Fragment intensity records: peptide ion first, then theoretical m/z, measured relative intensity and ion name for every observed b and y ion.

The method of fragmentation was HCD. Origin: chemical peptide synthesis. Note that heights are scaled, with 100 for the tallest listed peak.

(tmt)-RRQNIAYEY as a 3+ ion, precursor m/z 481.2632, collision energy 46
-----
mass=182.081;height=70 (y1)
mass=271.690;height=10 (b2^2)
mass=335.719;height=15 (b3^2)
mass=386.271;height=8 (b1)
mass=392.741;height=100 (b4^2)
mass=449.283;height=37 (b5^2)
mass=484.801;height=20 (b6^2)
mass=542.372;height=5 (b2)
mass=566.333;height=7 (b7^2)
mass=670.431;height=5 (b3)
mass=784.474;height=7 (b4)
mass=897.558;height=8 (b5)
mass=968.595;height=7 (b6)
-----

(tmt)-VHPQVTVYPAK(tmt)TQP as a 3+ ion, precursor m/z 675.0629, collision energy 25
-----
mass=116.071;height=2 (y1)
mass=244.129;height=2 (y2)
mass=345.177;height=2 (y3)
mass=346.208;height=22 (b4^2)
mass=395.742;height=36 (b5^2)
mass=435.766;height=41 (y6^2)
mass=446.266;height=56 (b6^2)
mass=466.298;height=29 (b2)
mass=495.800;height=87 (b7^2)
mass=517.298;height=27 (y7^2)
mass=577.332;height=82 (b8^2)
mass=625.858;height=2 (b9^2)
mass=661.377;height=2 (b10^2)
mass=691.409;height=3 (b4)
mass=702.435;height=5 (y4)
mass=773.472;height=7 (y5)
mass=779.446;height=7 (y12^2)
mass=790.477;height=5 (b5)
mass=840.006;height=9 (b11^2)
mass=870.525;height=100 (y6)
mass=890.530;height=9 (b12^2)
mass=891.525;height=5 (b6)
mass=954.559;height=4 (b13^2)
mass=990.593;height=14 (b7)
mass=1033.588;height=37 (y7)
mass=1132.656;height=6 (y8)
mass=1153.657;height=17 (b8)
mass=1233.704;height=6 (y9)
mass=1332.772;height=2 (y10)
-----

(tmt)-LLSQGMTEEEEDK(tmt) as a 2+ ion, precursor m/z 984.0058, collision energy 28
-----
mass=343.254;height=48 (b1)
mass=376.276;height=100 (y1)
mass=456.338;height=52 (b2)
mass=491.303;height=10 (y2)
mass=543.370;height=24 (b3)
mass=620.345;height=19 (y3)
mass=671.429;height=33 (b4)
mass=728.450;height=10 (b5)
mass=749.388;height=14 (y4)
mass=859.491;height=10 (b6)
mass=878.430;height=19 (y5)
mass=960.539;height=10 (b7)
mass=1007.473;height=10 (y6)
mass=1089.581;height=19 (b8)
mass=1108.521;height=19 (y7)
mass=1218.624;height=14 (b9)
mass=1239.561;height=10 (y8)
mass=1296.583;height=29 (y9)
mass=1347.666;height=10 (b10)
mass=1424.641;height=10 (y10)
mass=1476.709;height=10 (b11)
mass=1511.673;height=29 (y11)
mass=1591.736;height=33 (b12)
mass=1624.757;height=14 (y12)
-----

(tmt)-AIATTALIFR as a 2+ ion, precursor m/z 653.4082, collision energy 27
-----
mass=175.119;height=91 (y1)
mass=301.207;height=100 (b1)
mass=322.187;height=12 (y2)
mass=414.291;height=72 (b2)
mass=435.271;height=6 (y3)
mass=485.328;height=31 (b3)
mass=586.376;height=13 (b4)
mass=687.424;height=10 (b5)
mass=720.440;height=12 (y6)
mass=758.461;height=34 (b6)
mass=821.488;height=17 (y7)
mass=871.545;height=48 (b7)
mass=892.525;height=37 (y8)
mass=984.629;height=32 (b8)
mass=1005.609;height=42 (y9)
mass=1131.698;height=17 (b9)
-----

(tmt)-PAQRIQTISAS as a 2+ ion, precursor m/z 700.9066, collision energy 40
-----
mass=106.050;height=12 (y1)
mass=177.087;height=23 (y2)
mass=264.119;height=11 (y3)
mass=327.223;height=5 (b1)
mass=377.203;height=2 (y4)
mass=398.260;height=57 (b2)
mass=462.285;height=52 (b6^2)
mass=512.809;height=100 (b7^2)
mass=526.319;height=43 (b3)
mass=569.351;height=53 (b8^2)
mass=612.867;height=89 (b9^2)
mass=648.385;height=30 (b10^2)
mass=682.420;height=12 (b4)
mass=795.504;height=10 (b5)
mass=875.495;height=7 (y8)
mass=923.562;height=9 (b6)
mass=1003.553;height=6 (y9)
mass=1024.610;height=17 (b7)
mass=1074.590;height=12 (y10)
mass=1224.726;height=5 (b9)
-----

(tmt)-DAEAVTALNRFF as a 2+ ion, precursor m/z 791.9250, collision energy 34
-----
mass=313.155;height=19 (y2)
mass=345.197;height=100 (b1)
mass=416.234;height=33 (b2)
mass=469.256;height=14 (y3)
mass=545.277;height=70 (b3)
mass=616.314;height=66 (b4)
mass=635.851;height=33 (b10^2)
mass=696.383;height=25 (y5)
mass=715.382;height=36 (b5)
mass=816.430;height=26 (b6)
mass=868.468;height=16 (y7)
mass=887.467;height=40 (b7)
mass=967.536;height=12 (y8)
mass=1000.551;height=14 (b8)
mass=1038.573;height=21 (y9)
mass=1238.653;height=11 (y11)
-----

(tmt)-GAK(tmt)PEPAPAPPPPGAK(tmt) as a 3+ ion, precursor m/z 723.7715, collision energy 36
-----
mass=287.192;height=1 (b1)
mass=301.197;height=25 (y4^2)
mass=349.724;height=79 (y5^2)
mass=358.247;height=6 (b3^2)
mass=376.276;height=8 (y1)
mass=398.250;height=58 (y6^2)
mass=406.773;height=1 (b4^2)
mass=446.776;height=80 (y7^2)
mass=471.295;height=46 (b5^2)
mass=504.334;height=11 (y3)
mass=519.821;height=15 (b6^2)
mass=555.340;height=94 (b7^2)
mass=601.387;height=55 (y4)
mass=603.866;height=17 (b8^2)
mass=639.385;height=92 (b9^2)
mass=687.911;height=10 (b10^2)
mass=698.440;height=100 (y5)
mass=715.487;height=27 (b3)
mass=736.437;height=2 (b11^2)
mass=795.493;height=61 (y6)
mass=892.545;height=39 (y7)
mass=941.582;height=21 (b5)
mass=963.582;height=4 (y8)
mass=1038.635;height=3 (b6)
mass=1060.635;height=5 (y9)
mass=1109.672;height=26 (b7)
mass=1206.725;height=3 (b8)
mass=1228.725;height=2 (y11)
mass=1277.762;height=39 (b9)
-----

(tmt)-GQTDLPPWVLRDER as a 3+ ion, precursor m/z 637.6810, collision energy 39
-----
mass=175.119;height=54 (y1)
mass=287.192;height=5 (b1)
mass=304.162;height=94 (y2)
mass=394.225;height=1 (y6^2)
mass=415.250;height=10 (b2)
mass=419.188;height=4 (y3)
mass=487.264;height=3 (y7^2)
mass=516.298;height=6 (b3)
mass=535.791;height=5 (y8^2)
mass=584.317;height=18 (y9^2)
mass=631.325;height=100 (b4)
mass=640.859;height=30 (y10^2)
mass=688.374;height=2 (y5)
mass=744.409;height=33 (b5)
mass=746.927;height=3 (b11^2)
mass=748.896;height=1 (y12^2)
mass=787.442;height=2 (y6)
mass=804.441;height=27 (b12^2)
mass=841.462;height=3 (b6)
mass=868.962;height=4 (b13^2)
mass=973.521;height=1 (y7)
mass=1070.574;height=4 (y8)
mass=1124.594;height=2 (b8)
mass=1167.627;height=2 (y9)
-----

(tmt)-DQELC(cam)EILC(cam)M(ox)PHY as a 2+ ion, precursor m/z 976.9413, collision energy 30
-----
mass=319.140;height=24 (y2)
mass=345.197;height=15 (b1)
mass=416.193;height=100 (y3)
mass=473.256;height=6 (b2)
mass=563.228;height=9 (y4)
mass=602.298;height=18 (b3)
mass=715.382;height=16 (b4)
mass=723.259;height=15 (y5)
mass=836.343;height=13 (y6)
mass=875.413;height=10 (b5)
mass=886.404;height=40 (b12^2)
mass=1004.456;height=45 (b6)
mass=1117.540;height=42 (b7)
mass=1230.624;height=38 (b8)
mass=1390.654;height=28 (b9)
mass=1537.690;height=21 (b10)
-----

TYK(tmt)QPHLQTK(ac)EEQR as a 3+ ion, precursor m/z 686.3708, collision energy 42
-----
mass=175.119;height=53 (y1)
mass=303.178;height=100 (y2)
mass=432.220;height=26 (y3)
mass=492.777;height=33 (b6^2)
mass=549.319;height=25 (b7^2)
mass=561.263;height=15 (y4)
mass=622.376;height=90 (b3)
mass=731.368;height=28 (y5)
mass=750.435;height=89 (b4)
mass=832.416;height=65 (y6)
mass=960.474;height=81 (y7)
mass=1073.559;height=88 (y8)
mass=1210.617;height=23 (y9)
mass=1307.670;height=30 (y10)
-----

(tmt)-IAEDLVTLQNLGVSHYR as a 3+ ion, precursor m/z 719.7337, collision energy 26
-----
mass=562.273;height=25 (y4)
mass=718.363;height=100 (y6)
mass=771.445;height=50 (b5)
mass=831.447;height=25 (y7)
mass=870.513;height=75 (b6)
mass=945.490;height=50 (y8)
mass=971.561;height=50 (b7)
mass=1073.549;height=50 (y9)
-----

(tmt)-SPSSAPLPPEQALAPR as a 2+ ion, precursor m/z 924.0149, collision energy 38
-----
mass=175.119;height=9 (y1)
mass=272.172;height=22 (y2)
mass=317.202;height=100 (b1)
mass=343.209;height=11 (y3)
mass=414.255;height=1 (b2)
mass=441.246;height=2 (y8^2)
mass=456.293;height=7 (y4)
mass=489.772;height=19 (y9^2)
mass=501.287;height=15 (b3)
mass=527.330;height=8 (y5)
mass=588.319;height=43 (b4)
mass=630.359;height=2 (y12^2)
mass=655.389;height=25 (y6)
mass=659.356;height=50 (b5)
mass=756.409;height=11 (b6)
mass=765.917;height=1 (y15^2)
mass=784.431;height=2 (y7)
mass=869.493;height=49 (b7)
mass=881.484;height=11 (y8)
mass=966.546;height=1 (b8)
mass=978.537;height=50 (y9)
mass=1091.621;height=5 (y10)
mass=1188.674;height=49 (y11)
mass=1192.641;height=2 (b10)
mass=1259.711;height=10 (y12)
mass=1346.743;height=5 (y13)
mass=1391.737;height=1 (b12)
mass=1433.775;height=3 (y14)
mass=1530.828;height=17 (y15)
-----

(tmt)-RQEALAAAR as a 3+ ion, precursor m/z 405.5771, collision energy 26
-----
mass=175.119;height=73 (y1)
mass=193.639;height=22 (b1^2)
mass=317.193;height=18 (y3)
mass=322.190;height=61 (b3^2)
mass=388.230;height=78 (y4)
mass=414.250;height=22 (b5^2)
mass=449.769;height=51 (b6^2)
mass=485.288;height=100 (b7^2)
mass=501.314;height=61 (y5)
mass=520.806;height=88 (b8^2)
mass=572.352;height=51 (y6)
-----